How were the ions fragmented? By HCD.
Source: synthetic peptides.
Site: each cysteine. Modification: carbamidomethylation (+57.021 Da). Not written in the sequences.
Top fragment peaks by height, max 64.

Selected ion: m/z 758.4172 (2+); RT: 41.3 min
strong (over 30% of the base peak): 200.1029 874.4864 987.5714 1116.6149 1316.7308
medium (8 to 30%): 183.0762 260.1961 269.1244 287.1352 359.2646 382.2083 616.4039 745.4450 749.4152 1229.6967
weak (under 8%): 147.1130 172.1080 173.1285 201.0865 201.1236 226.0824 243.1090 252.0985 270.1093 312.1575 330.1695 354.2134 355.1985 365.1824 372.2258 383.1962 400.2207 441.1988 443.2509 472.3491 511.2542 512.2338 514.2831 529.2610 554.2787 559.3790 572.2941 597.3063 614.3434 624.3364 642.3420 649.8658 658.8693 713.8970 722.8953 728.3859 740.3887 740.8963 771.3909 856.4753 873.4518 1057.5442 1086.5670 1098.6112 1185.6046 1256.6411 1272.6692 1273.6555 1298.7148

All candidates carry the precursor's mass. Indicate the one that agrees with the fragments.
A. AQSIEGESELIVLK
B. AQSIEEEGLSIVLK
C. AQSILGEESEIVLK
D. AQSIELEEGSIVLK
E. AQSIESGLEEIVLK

AQSIELEEGSIVLK, option D. Matches (b and y ions) = 15 for A, 16 for B, 13 for C, 21 for D and 15 for E.

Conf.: 99%
Identified fragments: 147.11 -> y1, 260.20 -> y2, 359.26 -> y3, 472.35 -> y4, 559.38 -> y5, 616.40 -> y6, 745.45 -> y7, 874.49 -> y8, 987.57 -> y9, 1116.61 -> y10, 1229.70 -> y11, 1316.73 -> y12, 658.87 -> y12^2, 722.90 -> y13^2, 200.10 -> b2, 287.14 -> b3, 400.22 -> b4, 529.26 -> b5, 642.34 -> b6, 771.39 -> b7, 1256.64 -> b12, 856.48 -> y8-18, 1098.61 -> y10-18, 1298.71 -> y12-18, 649.87 -> y12-18^2, 713.90 -> y13-18^2, 183.08 -> b2-17, 269.12 -> b3-18, 270.11 -> b3-17, 382.21 -> b4-18, 383.20 -> b4-17, 511.25 -> b5-18, 512.23 -> b5-17, 624.34 -> b6-18, 172.11 -> a2, 372.23 -> a4, 749.42 -> p-18^2, 173.13 -> int SI-28, 201.12 -> int SI, 443.25 -> int SIEL